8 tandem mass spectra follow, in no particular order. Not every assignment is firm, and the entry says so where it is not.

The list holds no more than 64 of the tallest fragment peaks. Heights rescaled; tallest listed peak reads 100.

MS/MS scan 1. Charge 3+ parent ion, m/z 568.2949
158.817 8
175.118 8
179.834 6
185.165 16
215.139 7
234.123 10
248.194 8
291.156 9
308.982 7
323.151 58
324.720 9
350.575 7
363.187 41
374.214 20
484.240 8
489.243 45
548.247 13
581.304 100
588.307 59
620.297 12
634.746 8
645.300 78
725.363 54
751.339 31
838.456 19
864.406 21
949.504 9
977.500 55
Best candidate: RNAFMMLLHVDQAR via the M+1 peak
Reliability: 0.99
Peak labels:
158.817 8 none
175.118 8 y1
179.834 6 none
185.165 16 none
215.139 7 none
234.123 10 none
248.194 8 none
291.156 9 none
308.982 7 none
323.151 58 none
324.720 9 none
350.575 7 none
363.187 41 y6++
374.214 20 y3
484.240 8 none
489.243 45 y4
548.247 13 none
581.304 100 none
588.307 59 y5
620.297 12 b5
634.746 8 none
645.300 78 none
725.363 54 y6
751.339 31 b6
838.456 19 y7
864.406 21 b7
949.504 9 a8
977.500 55 b8

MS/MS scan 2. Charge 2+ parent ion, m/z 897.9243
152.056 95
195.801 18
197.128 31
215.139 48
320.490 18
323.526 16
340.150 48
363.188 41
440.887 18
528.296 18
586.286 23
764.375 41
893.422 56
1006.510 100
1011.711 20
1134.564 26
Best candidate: ELDSSQQLENSSITDK via the M+1 peak
Reliability: 0.90
Peak labels:
152.056 95 none
195.801 18 none
197.128 31 none
215.139 48 a2
320.490 18 none
323.526 16 none
340.150 48 b3-H2O
363.188 41 y3
440.887 18 none
528.296 18 none
586.286 23 none
764.375 41 y7
893.422 56 y8
1006.510 100 y9
1011.711 20 none
1134.564 26 y10

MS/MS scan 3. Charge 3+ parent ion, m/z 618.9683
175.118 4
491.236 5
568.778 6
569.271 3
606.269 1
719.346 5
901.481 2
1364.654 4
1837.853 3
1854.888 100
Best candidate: RGEREVFFDLN(deam)GQMR
Reliability: 0.90
Peak labels:
175.118 4 y1
491.236 5 y4
568.778 6 b9++
569.271 3 none
606.269 1 y5
719.346 5 y6
901.481 2 none
1364.654 4 b11
1837.853 3 none
1854.888 100 parent

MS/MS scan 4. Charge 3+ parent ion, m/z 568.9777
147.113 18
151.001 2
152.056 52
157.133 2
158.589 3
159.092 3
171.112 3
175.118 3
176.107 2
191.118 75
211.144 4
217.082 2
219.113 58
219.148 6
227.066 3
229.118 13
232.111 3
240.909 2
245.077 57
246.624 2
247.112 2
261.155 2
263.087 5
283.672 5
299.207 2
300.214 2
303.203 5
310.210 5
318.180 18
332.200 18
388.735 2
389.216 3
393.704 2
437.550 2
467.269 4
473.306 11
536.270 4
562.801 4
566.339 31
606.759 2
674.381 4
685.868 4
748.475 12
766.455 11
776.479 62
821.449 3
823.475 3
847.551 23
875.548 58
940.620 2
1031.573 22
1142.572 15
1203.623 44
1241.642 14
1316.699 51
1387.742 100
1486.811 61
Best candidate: AFVAIGDHAGH(cam)VGLGVK
Reliability: 0.65
Could also be: AFVAIGDH(cam)AGHVGLGVK, probability 0.05
Peak labels (first sequence):
147.113 18 y1
151.001 2 none
152.056 52 none
157.133 2 none
158.589 3 none
159.092 3 none
171.112 3 internal VA
175.118 3 none
176.107 2 none
191.118 75 a2
211.144 4 none
217.082 2 none
219.113 58 b2
219.148 6 none
227.066 3 none
229.118 13 none
232.111 3 none
240.909 2 none
245.077 57 none
246.624 2 none
247.112 2 none
261.155 2 none
263.087 5 none
283.672 5 none
299.207 2 none
300.214 2 none
303.203 5 y3
310.210 5 none
318.180 18 b3
332.200 18 none
388.735 2 none
389.216 3 b4
393.704 2 none
437.550 2 none
467.269 4 none
473.306 11 y5
536.270 4 none
562.801 4 none
566.339 31 none
606.759 2 none
674.381 4 none
685.868 4 y14-NH3++
748.475 12 none
766.455 11 y7
776.479 62 none
821.449 3 none
823.475 3 y8
847.551 23 none
875.548 58 none
940.620 2 none
1031.573 22 y10
1142.572 15 none
1203.623 44 y12
1241.642 14 none
1316.699 51 y13
1387.742 100 y14
1486.811 61 y15

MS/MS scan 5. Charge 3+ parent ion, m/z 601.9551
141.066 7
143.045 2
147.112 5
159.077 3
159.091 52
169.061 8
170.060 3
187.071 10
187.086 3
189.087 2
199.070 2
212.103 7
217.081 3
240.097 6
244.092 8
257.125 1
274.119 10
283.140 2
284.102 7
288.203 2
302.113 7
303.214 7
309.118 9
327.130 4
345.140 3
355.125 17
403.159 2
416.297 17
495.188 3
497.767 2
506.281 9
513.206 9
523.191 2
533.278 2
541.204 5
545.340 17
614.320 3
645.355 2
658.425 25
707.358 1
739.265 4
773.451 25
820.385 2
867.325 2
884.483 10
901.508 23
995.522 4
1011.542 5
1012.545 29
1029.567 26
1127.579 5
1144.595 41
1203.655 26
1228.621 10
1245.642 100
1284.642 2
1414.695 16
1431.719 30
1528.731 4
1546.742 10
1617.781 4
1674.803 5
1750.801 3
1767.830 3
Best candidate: EGADWTDQQDLELRK
Reliability: 0.99
Peak labels:
141.066 7 none
143.045 2 none
147.112 5 y1
159.077 3 a2
159.091 52 imm W
169.061 8 b2-H2O
170.060 3 none
187.071 10 b2
187.086 3 none
189.087 2 internal TD-CO
199.070 2 internal TD-H2O
212.103 7 none
217.081 3 internal TD
240.097 6 b3-H2O
244.092 8 internal DQ
257.125 1 internal QQ
274.119 10 internal DW-CO
283.140 2 none
284.102 7 none
288.203 2 none
302.113 7 internal DW
303.214 7 y2
309.118 9 none
327.130 4 internal TDQ-H2O
345.140 3 internal TDQ
355.125 17 b4-H2O
403.159 2 internal DWT
416.297 17 y3
495.188 3 none
497.767 2 none
506.281 9 y8-H2O++
513.206 9 none
523.191 2 none
533.278 2 none
541.204 5 b5-H2O
545.340 17 y4
614.320 3 y10-H2O++
645.355 2 none
658.425 25 y5
707.358 1 y11-H2O++
739.265 4 none
773.451 25 y6
820.385 2 none
867.325 2 none
884.483 10 y7-NH3
901.508 23 y7
995.522 4 none
1011.542 5 none
1012.545 29 y8-NH3
1029.567 26 y8
1127.579 5 none
1144.595 41 y9
1203.655 26 none
1228.621 10 y10-NH3
1245.642 100 y10
1284.642 2 none
1414.695 16 y11-NH3
1431.719 30 y11
1528.731 4 y12-H2O
1546.742 10 y12
1617.781 4 y13
1674.803 5 y14
1750.801 3 none
1767.830 3 none

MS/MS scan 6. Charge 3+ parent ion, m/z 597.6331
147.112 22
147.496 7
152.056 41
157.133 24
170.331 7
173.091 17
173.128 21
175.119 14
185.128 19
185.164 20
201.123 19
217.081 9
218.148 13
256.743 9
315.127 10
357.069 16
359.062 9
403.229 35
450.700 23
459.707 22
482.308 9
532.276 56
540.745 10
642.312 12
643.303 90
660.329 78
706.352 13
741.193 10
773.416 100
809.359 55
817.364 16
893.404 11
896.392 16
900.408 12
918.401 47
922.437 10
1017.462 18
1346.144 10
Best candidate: SEDKEEVTVIQEGQAK via the M+1 peak
Reliability: 0.99
Peak labels:
147.112 22 y1
147.496 7 none
152.056 41 none
157.133 24 none
170.331 7 none
173.091 17 none
173.128 21 none
175.119 14 none
185.128 19 none
185.164 20 none
201.123 19 y2-NH3
217.081 9 b2
218.148 13 y2
256.743 9 none
315.127 10 internal QEG
357.069 16 none
359.062 9 none
403.229 35 y4
450.700 23 b8-H2O++
459.707 22 b8++
482.308 9 none
532.276 56 y5
540.745 10 none
642.312 12 y6-H2O
643.303 90 y6-NH3
660.329 78 y6
706.352 13 none
741.193 10 none
773.416 100 y7
809.359 55 none
817.364 16 b7
893.404 11 none
896.392 16 none
900.408 12 b8-H2O
918.401 47 b8
922.437 10 none
1017.462 18 b9
1346.144 10 none

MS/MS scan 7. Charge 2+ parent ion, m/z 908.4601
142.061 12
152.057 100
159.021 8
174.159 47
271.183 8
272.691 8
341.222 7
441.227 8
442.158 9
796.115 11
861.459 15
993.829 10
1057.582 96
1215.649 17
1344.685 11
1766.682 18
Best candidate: EVNQEGTPVQIVTNMR via the M+1 peak
Reliability: 0.90
Peak labels:
142.061 12 none
152.057 100 none
159.021 8 none
174.159 47 none
271.183 8 none
272.691 8 none
341.222 7 none
441.227 8 none
442.158 9 none
796.115 11 none
861.459 15 y7
993.829 10 none
1057.582 96 y9
1215.649 17 y11
1344.685 11 y12
1766.682 18 none

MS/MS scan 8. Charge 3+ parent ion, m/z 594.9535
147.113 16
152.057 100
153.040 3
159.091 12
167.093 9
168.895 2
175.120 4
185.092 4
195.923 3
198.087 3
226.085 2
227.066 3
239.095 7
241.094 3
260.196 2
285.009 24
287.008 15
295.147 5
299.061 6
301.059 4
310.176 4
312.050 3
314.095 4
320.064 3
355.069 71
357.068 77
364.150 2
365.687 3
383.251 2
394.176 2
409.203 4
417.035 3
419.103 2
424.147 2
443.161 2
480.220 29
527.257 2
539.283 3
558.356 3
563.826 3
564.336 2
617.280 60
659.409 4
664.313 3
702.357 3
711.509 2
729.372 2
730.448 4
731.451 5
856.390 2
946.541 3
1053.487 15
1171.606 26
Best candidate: H(cam)GVEHLSTYYTQYK
Reliability: 0.40
Could also be: (cam)-HGVEHLSTYYTQYK, probability 0.30
Peak labels (first sequence):
147.113 16 y1
152.057 100 none
153.040 3 none
159.091 12 none
167.093 9 a1
168.895 2 none
175.120 4 none
185.092 4 none
195.923 3 none
198.087 3 none
226.085 2 none
227.066 3 none
239.095 7 none
241.094 3 none
260.196 2 none
285.009 24 none
287.008 15 none
295.147 5 none
299.061 6 none
301.059 4 none
310.176 4 y2
312.050 3 none
314.095 4 none
320.064 3 none
355.069 71 none
357.068 77 none
364.150 2 none
365.687 3 b6++
383.251 2 none
394.176 2 none
409.203 4 b7++
417.035 3 none
419.103 2 none
424.147 2 none
443.161 2 none
480.220 29 b4
527.257 2 y8++
539.283 3 y4
558.356 3 none
563.826 3 none
564.336 2 none
617.280 60 b5
659.409 4 none
664.313 3 b11-H2O++
702.357 3 y5
711.509 2 none
729.372 2 none
730.448 4 none
731.451 5 none
856.390 2 none
946.541 3 none
1053.487 15 y8
1171.606 26 none

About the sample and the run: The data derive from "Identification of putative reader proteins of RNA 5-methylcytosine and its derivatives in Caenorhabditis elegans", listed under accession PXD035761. Sample species: Caenorhabditis elegans. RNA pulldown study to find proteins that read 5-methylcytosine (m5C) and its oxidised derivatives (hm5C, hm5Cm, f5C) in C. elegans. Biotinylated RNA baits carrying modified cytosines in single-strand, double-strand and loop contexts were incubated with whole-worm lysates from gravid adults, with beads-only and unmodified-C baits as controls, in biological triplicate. Proteins were digested with trypsin. Instrument = Q Exactive. Fragment peaks have been charge-reduced to 1+ wherever their charge could be determined.